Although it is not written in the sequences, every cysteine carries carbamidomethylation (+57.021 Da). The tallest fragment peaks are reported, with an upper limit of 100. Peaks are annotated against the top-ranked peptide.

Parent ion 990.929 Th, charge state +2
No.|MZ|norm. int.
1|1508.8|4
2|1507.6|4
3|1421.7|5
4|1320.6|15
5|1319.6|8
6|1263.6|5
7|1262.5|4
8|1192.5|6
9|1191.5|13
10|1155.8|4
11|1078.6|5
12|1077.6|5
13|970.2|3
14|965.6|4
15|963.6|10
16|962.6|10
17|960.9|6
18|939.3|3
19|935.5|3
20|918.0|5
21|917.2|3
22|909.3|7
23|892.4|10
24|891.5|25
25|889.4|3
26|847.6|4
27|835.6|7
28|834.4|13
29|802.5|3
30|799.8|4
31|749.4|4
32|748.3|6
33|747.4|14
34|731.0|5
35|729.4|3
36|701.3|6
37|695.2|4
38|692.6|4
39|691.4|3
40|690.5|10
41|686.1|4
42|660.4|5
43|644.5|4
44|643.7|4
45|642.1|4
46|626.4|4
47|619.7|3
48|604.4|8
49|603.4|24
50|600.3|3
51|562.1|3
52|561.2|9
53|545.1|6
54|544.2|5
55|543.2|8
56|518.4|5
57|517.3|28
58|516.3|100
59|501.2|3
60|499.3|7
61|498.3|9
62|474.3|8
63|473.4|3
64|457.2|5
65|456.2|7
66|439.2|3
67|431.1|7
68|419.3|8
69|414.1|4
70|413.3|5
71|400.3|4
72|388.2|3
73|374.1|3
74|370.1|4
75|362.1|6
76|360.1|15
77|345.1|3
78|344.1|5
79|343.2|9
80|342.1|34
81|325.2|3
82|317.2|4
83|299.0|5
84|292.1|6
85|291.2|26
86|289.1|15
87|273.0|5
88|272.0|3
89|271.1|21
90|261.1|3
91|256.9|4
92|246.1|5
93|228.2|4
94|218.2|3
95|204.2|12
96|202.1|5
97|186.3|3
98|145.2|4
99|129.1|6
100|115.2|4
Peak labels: 204.2 [y2], 291.2 [y3], 362.1 [y4], 419.3 [y5], 516.3 [y6], 603.4 [y7], 690.5 [y8], 747.4 [y9], 834.4 [y10], 891.5 [y11], 962.6 [y12], 1077.6 [y13], 1191.5 [y14], 1262.5 [y15], 1319.6 [y16], 1507.6 [y18], 289.1 [b3], 360.1 [b4], 474.3 [b5], 561.2 [b6], 129.1 [y1-H2O], 498.3 [y6-H2O], 729.4 [y9-H2O], 271.1 [b3-H2O], 342.1 [b4-H2O], 456.2 [b5-H2O], 543.2 [b6-H2O], 701.3 [b8-H2O], 261.1 [a3], 517.3 [y6 iso1], 562.1 [b6 iso1], 604.4 [y7 iso1], 748.3 [y9 iso1], 835.6 [y10 iso1], 892.4 [y11 iso1], 1192.5 [y14 iso1], 1508.8 [y18 iso1]
Best match: (+43.01)-SGTANSTGANDAGSGSSPGASGK (prob. 65%)
Observed mass: 1979.843 Da

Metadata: Sample organism: Methylorubrum extorquens PA1. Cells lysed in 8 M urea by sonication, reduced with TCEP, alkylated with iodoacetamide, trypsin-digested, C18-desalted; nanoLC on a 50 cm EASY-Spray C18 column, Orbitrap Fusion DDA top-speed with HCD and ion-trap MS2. The sample: strain: PA1; material: bacterial cells; setting: in planta (Arabidopsis thaliana phyllosphere). The digest was prepared with trypsin. Fragmentation by HCD; spectra measured on Orbitrap Fusion. Low-resolution MS/MS; allow 0.5 m/z on fragment masses.